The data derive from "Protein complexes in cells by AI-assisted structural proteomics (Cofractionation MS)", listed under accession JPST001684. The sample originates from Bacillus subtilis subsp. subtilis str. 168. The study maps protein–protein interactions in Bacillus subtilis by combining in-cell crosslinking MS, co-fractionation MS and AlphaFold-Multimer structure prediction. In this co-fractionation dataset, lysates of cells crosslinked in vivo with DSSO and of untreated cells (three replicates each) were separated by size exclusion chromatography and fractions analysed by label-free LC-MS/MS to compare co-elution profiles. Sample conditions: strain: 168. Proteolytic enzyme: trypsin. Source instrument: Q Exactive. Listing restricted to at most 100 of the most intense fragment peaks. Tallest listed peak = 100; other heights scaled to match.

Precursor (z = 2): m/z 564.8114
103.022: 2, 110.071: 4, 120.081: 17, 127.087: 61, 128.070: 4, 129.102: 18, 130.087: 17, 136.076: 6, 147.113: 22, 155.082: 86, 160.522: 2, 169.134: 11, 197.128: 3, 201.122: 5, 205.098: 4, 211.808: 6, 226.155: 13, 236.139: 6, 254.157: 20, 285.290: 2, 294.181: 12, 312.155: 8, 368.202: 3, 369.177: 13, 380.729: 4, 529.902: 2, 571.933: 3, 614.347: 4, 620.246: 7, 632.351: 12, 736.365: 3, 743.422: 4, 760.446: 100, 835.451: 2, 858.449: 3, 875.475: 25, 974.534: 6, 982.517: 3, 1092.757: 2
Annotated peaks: 760.446 is y6; 155.082 is b2; 127.087 is a2; 875.475 is y7; 147.113 is y1; 129.102 is y1-H2O; 120.081 is immonium F; 130.087 is y1-NH3; 226.155 is a3; 369.177 is b4; 294.181 is y2; 169.134 is internal PV-CO; 312.155 is internal PVD; 236.139 is b3-H2O; 974.534 is y8; 743.422 is y6-NH3; 380.729 is y6^2; 982.517 is b9; 197.128 is internal PV; 858.449 is y7-NH3; 368.202 is internal PNR; 736.365 is b7; 835.451 is b8
Possible peptides:
  GPVDPNRVFK | 0.99
PTMs: none
Molecular formula: C51H81N15O14
Monoisotopic mass: 1127.6087 Da
Explained intensity: 84%
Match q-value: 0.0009
Protein match: Large ribosomal subunit protein uL3 (rplC, P42920)
Protein positions: 147-156
Species: Bacillus subtilis
Precursor neutral mass: 1127.608 Da
Stretches of unproven order: G1-P2, P5-R7